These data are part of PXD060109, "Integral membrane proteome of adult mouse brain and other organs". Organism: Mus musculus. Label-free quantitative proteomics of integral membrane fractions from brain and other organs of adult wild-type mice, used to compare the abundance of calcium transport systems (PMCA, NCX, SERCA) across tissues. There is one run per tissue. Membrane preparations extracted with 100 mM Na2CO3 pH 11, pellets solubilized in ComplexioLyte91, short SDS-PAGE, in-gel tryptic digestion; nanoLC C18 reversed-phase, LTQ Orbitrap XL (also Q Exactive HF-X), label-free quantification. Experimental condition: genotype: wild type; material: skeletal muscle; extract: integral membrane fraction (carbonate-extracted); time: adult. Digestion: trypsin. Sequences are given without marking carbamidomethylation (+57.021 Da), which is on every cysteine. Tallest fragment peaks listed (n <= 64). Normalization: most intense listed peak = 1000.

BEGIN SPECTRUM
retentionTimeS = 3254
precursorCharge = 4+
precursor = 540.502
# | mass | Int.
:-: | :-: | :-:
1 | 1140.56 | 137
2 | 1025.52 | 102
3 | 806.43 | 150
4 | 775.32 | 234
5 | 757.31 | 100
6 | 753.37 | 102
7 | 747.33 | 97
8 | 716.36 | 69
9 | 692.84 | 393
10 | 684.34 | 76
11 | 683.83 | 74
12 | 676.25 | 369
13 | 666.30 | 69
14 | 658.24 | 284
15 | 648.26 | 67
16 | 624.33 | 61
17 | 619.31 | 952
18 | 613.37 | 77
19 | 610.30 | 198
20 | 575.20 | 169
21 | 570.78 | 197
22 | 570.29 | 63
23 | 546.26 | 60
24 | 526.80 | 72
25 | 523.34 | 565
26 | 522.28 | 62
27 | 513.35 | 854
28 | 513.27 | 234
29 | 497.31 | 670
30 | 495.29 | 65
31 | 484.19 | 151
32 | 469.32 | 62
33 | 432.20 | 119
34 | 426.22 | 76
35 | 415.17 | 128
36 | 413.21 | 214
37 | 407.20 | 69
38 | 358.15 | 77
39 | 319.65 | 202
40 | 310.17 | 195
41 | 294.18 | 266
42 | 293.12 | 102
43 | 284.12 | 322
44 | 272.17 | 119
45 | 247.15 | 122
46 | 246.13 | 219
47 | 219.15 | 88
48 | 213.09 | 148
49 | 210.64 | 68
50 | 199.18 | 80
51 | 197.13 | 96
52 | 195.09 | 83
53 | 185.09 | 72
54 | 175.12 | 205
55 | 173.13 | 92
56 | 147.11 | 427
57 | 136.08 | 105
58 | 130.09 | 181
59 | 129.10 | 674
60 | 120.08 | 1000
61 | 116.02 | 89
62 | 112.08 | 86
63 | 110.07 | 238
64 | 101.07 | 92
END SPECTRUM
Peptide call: HGYGCTVFPDGSKEEGKYK (prob. 99%)
PTMs: only the fixed ones; Chemical formula: C95H139N25O31S; Intensity explained: 59%; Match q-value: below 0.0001; Order not shown by the fragments: H1-G2, G11-K13, G16-K17
Fragment assignments: y1 147.11, y2 310.17, y4 495.29, y5 624.33, y6 753.37, y9 1025.52, y9^2+ 513.27, y10 1140.56, y10^2+ 570.78, y11^2+ 619.31, y11^3+ 413.21, y12^2+ 692.84, b2 195.09, b3 358.15, b4 415.17, b5 575.20, b6 676.25, b7 775.32, y1-H2O 129.10, y1-NH3 130.09, y11-H2O^2+ 610.30, y12-H2O^2+ 683.83, b6-H2O 658.24, b7-H2O 757.31, a7 747.33, internal PD-CO 185.09, internal PD 213.09, internal VF-CO 219.15, internal VF 247.15, imm. H 110.07, imm. F 120.08, imm. Y 136.08, y12-H2O^2+ isotope 684.34